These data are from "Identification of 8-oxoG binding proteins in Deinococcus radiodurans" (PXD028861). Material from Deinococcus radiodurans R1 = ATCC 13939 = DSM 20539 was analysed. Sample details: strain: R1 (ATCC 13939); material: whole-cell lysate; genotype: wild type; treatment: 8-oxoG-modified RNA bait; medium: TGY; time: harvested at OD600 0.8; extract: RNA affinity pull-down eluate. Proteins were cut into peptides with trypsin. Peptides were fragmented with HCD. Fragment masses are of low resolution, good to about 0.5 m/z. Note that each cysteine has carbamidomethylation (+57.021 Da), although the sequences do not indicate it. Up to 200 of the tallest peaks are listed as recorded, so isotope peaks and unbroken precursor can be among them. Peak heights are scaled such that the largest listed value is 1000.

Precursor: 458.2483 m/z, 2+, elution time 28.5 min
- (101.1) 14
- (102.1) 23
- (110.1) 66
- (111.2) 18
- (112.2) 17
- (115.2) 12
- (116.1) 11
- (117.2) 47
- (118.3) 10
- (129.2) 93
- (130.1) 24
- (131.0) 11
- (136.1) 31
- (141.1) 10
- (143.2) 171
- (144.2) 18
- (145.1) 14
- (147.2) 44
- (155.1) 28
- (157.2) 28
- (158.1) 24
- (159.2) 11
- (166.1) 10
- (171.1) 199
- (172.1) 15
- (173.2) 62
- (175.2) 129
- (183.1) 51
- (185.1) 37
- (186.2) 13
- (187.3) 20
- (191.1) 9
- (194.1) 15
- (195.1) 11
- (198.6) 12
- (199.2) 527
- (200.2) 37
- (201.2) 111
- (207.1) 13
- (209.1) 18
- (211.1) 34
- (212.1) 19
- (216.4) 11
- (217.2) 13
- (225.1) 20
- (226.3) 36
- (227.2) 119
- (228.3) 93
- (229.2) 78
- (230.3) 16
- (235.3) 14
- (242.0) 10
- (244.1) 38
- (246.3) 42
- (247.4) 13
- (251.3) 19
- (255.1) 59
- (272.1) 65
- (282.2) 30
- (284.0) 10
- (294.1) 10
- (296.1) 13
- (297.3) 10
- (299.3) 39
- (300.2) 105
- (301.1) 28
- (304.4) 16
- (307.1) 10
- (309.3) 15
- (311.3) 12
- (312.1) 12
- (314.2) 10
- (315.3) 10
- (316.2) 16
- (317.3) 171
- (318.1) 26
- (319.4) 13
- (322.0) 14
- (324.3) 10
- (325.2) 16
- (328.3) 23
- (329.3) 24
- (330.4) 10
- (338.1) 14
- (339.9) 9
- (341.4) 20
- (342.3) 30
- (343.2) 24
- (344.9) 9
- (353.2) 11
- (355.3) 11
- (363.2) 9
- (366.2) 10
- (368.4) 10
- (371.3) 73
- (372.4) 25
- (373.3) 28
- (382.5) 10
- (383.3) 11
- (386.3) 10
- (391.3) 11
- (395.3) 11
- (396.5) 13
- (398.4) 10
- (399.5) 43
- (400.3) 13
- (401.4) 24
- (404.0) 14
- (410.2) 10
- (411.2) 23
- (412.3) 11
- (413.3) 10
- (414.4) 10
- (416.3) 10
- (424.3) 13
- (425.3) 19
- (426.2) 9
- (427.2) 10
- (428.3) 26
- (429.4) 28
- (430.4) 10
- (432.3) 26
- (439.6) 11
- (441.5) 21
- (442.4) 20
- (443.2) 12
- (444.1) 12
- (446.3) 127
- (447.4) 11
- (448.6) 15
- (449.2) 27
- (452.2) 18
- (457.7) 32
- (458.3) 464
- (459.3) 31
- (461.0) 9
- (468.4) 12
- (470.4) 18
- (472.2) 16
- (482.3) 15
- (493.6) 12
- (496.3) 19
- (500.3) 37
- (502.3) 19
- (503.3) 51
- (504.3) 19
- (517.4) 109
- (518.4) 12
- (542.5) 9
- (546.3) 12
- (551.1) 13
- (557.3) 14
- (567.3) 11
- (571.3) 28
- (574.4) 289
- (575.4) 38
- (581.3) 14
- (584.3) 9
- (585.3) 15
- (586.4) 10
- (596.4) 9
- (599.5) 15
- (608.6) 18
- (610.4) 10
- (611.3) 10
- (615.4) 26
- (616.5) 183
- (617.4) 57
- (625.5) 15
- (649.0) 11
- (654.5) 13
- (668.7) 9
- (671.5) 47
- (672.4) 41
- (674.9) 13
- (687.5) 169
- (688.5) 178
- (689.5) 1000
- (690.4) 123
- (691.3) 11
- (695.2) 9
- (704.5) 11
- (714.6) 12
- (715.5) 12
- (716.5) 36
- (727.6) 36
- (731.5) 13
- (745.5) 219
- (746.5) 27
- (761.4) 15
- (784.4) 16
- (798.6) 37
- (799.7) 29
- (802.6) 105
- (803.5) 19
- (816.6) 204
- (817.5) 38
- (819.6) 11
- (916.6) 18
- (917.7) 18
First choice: LIDGAEAAR
Probability: 99%
Modifications: none
Monoisotopic mass: 914.4821 Da
Intensity explained: 37%
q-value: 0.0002
From protein: Dihydrolipoamide acetyltransferase component of pyruvate dehydrogenase complex (DR_0032, Q9RYB8)
Protein's organism: Deinococcus radiodurans
Measured neutral mass: 914.482 Da
Residues the ladder does not order: none
Ion assignments:
157.2 → y1-H2O
175.2 → y1
199.2 → a2
227.2 → b2
246.3 → y2
300.2 → y3-NH3
317.3 → y3
342.3 → b3
399.5 → b4
428.3 → y4-H2O
446.3 → y4
447.4 → y4 isotope
500.3 → y5-NH3
517.4 → y5
518.4 → y5 isotope
574.4 → y6
575.4 → y6 isotope
671.5 → y7-H2O
689.5 → y7
690.4 → y7 isotope
802.6 → y8
803.5 → y8 isotope